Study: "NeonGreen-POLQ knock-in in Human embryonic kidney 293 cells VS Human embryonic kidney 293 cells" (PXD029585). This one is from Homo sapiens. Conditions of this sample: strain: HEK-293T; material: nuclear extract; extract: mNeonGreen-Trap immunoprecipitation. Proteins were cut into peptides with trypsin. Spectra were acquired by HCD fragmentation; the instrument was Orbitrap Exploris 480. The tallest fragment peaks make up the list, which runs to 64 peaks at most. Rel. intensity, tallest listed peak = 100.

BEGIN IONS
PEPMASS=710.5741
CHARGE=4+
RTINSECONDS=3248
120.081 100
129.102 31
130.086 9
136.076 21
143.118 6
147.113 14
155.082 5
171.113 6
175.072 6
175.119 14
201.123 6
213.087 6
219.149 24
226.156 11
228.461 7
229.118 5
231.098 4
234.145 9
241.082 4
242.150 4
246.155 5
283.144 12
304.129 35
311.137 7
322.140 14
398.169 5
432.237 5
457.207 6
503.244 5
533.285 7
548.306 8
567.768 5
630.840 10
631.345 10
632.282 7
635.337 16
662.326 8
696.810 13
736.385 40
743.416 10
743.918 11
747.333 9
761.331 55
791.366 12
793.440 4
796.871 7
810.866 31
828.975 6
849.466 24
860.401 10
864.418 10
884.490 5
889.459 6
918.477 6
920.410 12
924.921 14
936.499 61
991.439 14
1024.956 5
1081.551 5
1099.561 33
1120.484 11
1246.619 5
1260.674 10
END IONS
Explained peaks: {"y1": 175.119, "y2": 246.155, "y3": 432.237, "y4": 533.285, "y5": 662.326, "y6": 791.366, "y7": 920.410, "y8": 991.439, "y9": 1120.484, "b8²⁺": 503.244, "b9²⁺": 567.768, "b10²⁺": 632.282, "b11²⁺": 696.810, "b12²⁺": 761.331, "b13²⁺": 810.866, "b14²⁺": 860.401, "b15²⁺": 924.921, "b17²⁺": 1024.956}
Peptide: RHRAEEPEEEEEVVEAEEETWAR
Reliability: 0.99
PTMs: none; Molecular formula: C118H179N35O47; Share of listed intensity explained: 26%; Cleavages seen: 15 of 22; Species: Homo sapiens; Order not fixed by the main ion series: R1-E8